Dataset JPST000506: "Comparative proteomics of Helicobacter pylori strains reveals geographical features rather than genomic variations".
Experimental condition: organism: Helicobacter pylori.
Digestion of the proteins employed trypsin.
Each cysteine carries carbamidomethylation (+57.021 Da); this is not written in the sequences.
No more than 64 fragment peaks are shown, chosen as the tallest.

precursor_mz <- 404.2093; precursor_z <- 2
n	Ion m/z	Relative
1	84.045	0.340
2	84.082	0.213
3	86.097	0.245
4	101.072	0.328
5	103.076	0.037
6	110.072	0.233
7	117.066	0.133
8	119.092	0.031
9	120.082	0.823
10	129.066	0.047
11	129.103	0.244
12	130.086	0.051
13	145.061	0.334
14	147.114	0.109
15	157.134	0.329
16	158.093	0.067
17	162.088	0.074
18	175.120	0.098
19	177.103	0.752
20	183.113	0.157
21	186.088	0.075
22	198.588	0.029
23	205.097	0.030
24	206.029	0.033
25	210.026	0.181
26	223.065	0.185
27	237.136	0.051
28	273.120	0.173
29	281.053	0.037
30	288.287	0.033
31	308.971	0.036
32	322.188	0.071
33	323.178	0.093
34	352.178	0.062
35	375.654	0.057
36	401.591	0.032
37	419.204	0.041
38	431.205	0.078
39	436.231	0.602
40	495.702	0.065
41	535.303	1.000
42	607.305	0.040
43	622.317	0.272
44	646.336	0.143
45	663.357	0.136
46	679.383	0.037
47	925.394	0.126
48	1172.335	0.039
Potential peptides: {"SGQVNFR": 0.99}
Modifications: none
Formula: C34H54N12O11
Precursor mass error: +0.7 ppm
Explained intensity: 53%
Bond coverage: 5 of 6
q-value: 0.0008
Protein match: Large ribosomal subunit protein uL1 (rplA, P56029)
Residues: 159-165
Precursor neutral mass: 806.404 Da
Order not fixed by the main ion series: S1-G2
Fragment annotation:
ion	m/z
y1+	175.120
y2+	322.188
y3+	436.231
y4+	535.303
y5+	663.357
b2+	145.061
b3+	273.120
y1-NH3+	158.093
y3-NH3+	419.204
y5-NH3+	646.336
y6-NH3++	352.178
a2+	117.066
GQ internal	186.088
immonium Q-NH3	84.045
immonium Q	101.072
immonium F	120.082